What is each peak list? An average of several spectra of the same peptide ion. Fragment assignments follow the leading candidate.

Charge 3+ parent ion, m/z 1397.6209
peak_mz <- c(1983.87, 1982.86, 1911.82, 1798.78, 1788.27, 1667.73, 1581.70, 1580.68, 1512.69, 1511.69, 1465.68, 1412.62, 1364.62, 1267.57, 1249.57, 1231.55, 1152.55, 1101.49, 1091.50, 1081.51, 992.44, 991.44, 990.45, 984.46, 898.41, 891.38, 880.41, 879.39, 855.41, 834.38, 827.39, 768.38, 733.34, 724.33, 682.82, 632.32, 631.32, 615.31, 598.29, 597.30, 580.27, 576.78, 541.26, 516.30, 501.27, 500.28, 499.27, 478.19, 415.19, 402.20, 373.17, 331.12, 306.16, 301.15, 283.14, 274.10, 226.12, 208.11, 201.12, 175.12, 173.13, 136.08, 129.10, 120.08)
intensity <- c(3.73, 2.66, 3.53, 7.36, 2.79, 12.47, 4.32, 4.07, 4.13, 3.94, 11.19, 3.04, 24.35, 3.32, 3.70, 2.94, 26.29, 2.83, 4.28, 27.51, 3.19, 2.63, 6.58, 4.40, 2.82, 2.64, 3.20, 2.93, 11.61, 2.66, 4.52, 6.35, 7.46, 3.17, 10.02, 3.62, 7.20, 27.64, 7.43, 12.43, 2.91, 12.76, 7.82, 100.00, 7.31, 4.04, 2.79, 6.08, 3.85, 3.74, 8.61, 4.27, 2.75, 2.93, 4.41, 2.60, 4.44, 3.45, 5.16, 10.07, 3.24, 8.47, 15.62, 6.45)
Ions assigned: 175.12 [y1], 306.16 [y2], 516.30 [y4], 631.32 [y5], 768.38 [y6], 855.41 [y7], 984.46 [y8], 1081.51 [y9], 541.26 [y9++], 1152.55 [y10], 576.78 [y10++], 1267.57 [y11], 1364.62 [y12], 682.82 [y12++], 1465.68 [y13], 733.34 [y13++], 1580.68 [y14], 1667.73 [y15], 834.38 [y15++], 1798.78 [y16], 1911.82 [y17], 1982.86 [y18], 1788.27 [y32++], 201.12 [b2], 373.17 [b4], 501.27 [b5], 991.44 [b9], 1512.69 [b14], 499.27 [y4-NH3], 1249.57 [y11-H2O], 724.33 [y13-H2O++], 891.38 [y16-NH3++], 598.29 [b6-H2O], 173.13 [a2], 274.10 [int TGD], 301.15 [int GDK], 402.20 [int TGDK], 120.08 [immonium F], 136.08 [immonium Y], 632.32 [y5 M+1], 992.44 [b9 M+1], 1581.70 [y14 M+1], 1983.87 [y18 M+1]
Match: VTGDKN[Deamidated]PDYTGTYVFTN[Deamidated]DFAALMSDTPDAPESHDPLMR
Certainty: 0.99
Theoretical neutral mass: 4189.8409 Da | Intensity explained: 76% | Bond coverage: 23 of 37 | From protein: Galactose-1-phosphate uridylyltransferase (galT, P09148)

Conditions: Sample origin: Escherichia coli. Fragmentation = HCD.